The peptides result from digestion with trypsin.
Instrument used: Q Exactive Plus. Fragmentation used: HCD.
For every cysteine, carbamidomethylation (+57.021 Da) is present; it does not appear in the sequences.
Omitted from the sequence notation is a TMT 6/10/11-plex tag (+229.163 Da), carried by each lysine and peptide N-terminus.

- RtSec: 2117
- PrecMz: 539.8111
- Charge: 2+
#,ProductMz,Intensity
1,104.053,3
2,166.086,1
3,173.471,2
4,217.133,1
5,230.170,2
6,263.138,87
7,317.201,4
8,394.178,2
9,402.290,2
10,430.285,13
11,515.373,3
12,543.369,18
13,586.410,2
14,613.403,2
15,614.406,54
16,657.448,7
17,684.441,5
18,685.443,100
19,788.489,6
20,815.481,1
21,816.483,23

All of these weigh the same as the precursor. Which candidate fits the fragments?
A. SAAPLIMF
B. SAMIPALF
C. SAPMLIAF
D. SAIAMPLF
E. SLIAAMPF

Pick E, SLIAAMPF. Matched b and y ions by option: 2 for A, 2 for B, 2 for C, 2 for D and 9 for E.

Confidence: 0.99
Marked peaks:
m/z 104.05: immonium M
m/z 166.09: y1+
m/z 230.17: tag ion
m/z 263.14: y2+
m/z 317.20: b1+
m/z 394.18: y3+
m/z 402.29: a2+
m/z 430.29: b2+
m/z 515.37: a3+
m/z 543.37: b3+
m/z 586.41: a4+
m/z 614.41: b4+
m/z 657.45: a5+
m/z 685.44: b5+
m/z 788.49: a6+
m/z 816.48: b6+